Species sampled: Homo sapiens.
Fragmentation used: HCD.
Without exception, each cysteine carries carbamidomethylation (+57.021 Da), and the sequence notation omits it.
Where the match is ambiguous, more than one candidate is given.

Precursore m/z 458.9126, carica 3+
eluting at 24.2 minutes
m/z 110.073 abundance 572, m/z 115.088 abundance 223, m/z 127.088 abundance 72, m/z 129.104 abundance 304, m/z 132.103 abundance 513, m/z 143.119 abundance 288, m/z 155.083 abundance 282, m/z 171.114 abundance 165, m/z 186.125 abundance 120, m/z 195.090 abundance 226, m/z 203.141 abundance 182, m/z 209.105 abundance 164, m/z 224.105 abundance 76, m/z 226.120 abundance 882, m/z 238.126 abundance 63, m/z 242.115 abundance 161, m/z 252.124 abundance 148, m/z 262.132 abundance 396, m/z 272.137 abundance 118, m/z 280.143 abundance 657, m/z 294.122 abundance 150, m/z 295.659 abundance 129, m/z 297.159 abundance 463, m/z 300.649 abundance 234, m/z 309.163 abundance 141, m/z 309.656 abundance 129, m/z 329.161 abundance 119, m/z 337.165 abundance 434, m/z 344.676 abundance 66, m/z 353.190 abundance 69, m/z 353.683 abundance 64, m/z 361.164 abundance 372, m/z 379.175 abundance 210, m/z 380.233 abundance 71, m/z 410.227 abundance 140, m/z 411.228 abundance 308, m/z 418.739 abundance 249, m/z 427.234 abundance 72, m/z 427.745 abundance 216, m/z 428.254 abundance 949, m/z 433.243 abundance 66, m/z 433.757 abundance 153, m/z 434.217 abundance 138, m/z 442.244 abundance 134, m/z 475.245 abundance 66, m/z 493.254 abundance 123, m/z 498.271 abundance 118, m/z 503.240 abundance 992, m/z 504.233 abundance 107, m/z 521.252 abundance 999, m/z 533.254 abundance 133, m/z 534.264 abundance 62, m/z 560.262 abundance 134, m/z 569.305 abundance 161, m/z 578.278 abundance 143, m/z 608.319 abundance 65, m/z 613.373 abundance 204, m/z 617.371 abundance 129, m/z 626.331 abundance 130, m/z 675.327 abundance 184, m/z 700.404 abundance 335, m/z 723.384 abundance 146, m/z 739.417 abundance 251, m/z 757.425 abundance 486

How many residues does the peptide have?
A total of 15 residues.

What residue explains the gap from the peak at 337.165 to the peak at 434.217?
Gap of 97.052 observed, consistent with residue mass 97.053 for proline (P).

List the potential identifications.
AAHGPSPGSGKPQAL [very high, 99%]

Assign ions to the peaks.
521.252 b6, 503.240 b6-18, 428.254 y4, 226.120 int PQ, 280.143 b3, 110.073 immonium H, 132.103 y1, 757.425 y8, 297.159 int PQA, 337.165 b4, 262.132 b3-18, 700.404 y7, 411.228 y4-17, 155.083 int GP, 739.417 y8-18, 418.739 y9-18^2+, 300.649 b7-18^2+, 195.090 int HG, 115.088 a2, 427.745 y9^2+, 379.175 int HGPS, 613.373 y6, 675.327 b8, 203.141 y2, 209.105 int AH, 242.115 int GPS, 252.124 b6-18^2+, 434.217 b5, 309.656 b7^2+, 493.254 a6, 186.125 int GK, 329.161 b8-18^2+, 224.105 int GPS-18, 127.088 int GP-28, 427.234 int PGSGK, 608.319 y13-17^2+

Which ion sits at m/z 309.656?
The annotation at m/z 309.656 is b7^2+, which stands for the first 7 residues (AAHGPSP), charge 2+.

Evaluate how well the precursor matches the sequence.
With a calculated m/z of 458.9090, the error comes to +7.9 ppm.

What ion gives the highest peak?
m/z 521.252 = b6; the first 6 residues (AAHGPS), charge 1+.